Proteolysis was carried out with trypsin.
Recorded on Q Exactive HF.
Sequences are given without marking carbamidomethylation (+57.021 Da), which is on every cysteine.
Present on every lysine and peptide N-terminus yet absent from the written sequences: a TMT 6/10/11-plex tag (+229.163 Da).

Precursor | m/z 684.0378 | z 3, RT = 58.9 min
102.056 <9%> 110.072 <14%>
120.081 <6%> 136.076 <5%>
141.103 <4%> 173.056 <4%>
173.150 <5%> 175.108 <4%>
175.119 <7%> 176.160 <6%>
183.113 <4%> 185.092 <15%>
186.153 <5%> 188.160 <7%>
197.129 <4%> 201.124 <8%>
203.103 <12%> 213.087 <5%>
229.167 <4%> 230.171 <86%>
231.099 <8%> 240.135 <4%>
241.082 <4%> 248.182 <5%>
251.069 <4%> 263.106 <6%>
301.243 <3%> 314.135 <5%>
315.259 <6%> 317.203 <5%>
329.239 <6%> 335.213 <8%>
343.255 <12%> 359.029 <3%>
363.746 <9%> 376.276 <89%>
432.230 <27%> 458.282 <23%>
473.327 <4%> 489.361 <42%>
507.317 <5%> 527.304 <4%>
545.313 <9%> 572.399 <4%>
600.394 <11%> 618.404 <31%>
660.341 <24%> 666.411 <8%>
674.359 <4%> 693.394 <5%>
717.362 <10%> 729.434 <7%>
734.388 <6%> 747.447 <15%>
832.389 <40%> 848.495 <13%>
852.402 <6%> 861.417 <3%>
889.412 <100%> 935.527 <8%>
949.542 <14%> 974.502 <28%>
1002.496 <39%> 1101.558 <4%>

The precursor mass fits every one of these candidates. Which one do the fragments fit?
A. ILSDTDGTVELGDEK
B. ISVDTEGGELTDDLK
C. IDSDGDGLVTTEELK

IDSDGDGLVTTEELK, choice C. The b and y ions that match come to 2 for A, 3 for B and 15 for C.

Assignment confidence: secure, 99%
Marked peaks: y1 376.276, y2 489.361, y3 618.404, y4 747.447, y5 848.495, y6 949.542, b1 343.255, b2 458.282, b3 545.313, b4 660.341, b5 717.362, b6 832.389, b7 889.412, b8 1002.496, b9 1101.558, y3-18 600.394, y4-18 729.434, b3-18 527.304, a1 315.259, a7 861.417, a8 974.502, internal DG 173.056, internal TT-28 175.108, internal VT-18 183.113, internal TT-18 185.092, internal VT 201.124, internal TT 203.103, internal TE-18 213.087, internal TE 231.099, E immonium 102.056, tag ion 230.171